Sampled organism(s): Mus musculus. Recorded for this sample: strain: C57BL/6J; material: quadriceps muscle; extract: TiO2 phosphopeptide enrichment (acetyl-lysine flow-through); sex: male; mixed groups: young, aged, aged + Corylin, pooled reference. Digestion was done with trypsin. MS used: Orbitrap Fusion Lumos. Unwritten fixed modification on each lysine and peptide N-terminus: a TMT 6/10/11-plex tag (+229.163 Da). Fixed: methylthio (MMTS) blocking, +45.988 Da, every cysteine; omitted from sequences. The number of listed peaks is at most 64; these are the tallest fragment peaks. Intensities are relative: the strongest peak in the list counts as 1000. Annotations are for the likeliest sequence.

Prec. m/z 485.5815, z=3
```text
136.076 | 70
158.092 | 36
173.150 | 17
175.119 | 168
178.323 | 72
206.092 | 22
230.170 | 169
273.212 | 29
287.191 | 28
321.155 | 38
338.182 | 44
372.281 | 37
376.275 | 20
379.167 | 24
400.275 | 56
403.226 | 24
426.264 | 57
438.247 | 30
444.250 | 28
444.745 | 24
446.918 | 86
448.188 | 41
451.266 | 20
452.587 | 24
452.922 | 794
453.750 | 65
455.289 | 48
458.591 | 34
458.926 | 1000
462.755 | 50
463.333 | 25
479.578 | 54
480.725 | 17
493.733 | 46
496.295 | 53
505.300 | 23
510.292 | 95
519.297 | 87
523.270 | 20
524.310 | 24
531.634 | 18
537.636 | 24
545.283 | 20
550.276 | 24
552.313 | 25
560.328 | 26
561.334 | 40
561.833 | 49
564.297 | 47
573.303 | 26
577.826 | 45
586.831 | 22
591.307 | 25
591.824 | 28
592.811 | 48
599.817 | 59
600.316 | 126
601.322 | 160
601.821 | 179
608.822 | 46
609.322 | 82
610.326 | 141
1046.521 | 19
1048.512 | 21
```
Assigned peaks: {"y1": 175.119, "y2": 338.182, "y3": 451.266, "y4": 552.313, "y5^2": 455.289, "b1": 379.167, "y1-NH3": 158.092, "y2-NH3": 321.155, "b2-H3PO4": 448.188, "b3-H3PO4^2": 403.226, "b4-H3PO4^2": 453.750, "b4-H2O^2": 493.733, "b5-H3PO4^2": 510.292, "b5-H2O^2": 550.276, "b6-H3PO4^2": 591.824, "precursor-H3PO4^3": 452.922, "precursor-H2O^3": 479.578, "Imm-Y": 136.076, "intact tag": 230.170}
Call: CS[Phospho]KTLYR
Estimated confidence: near certain
Mods: phosphorylation on S2
Monoisotopic mass: 1453.7228 Da
Matched intensity: 37%
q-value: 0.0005
Species: Mus musculus
Residues the ladder does not order: none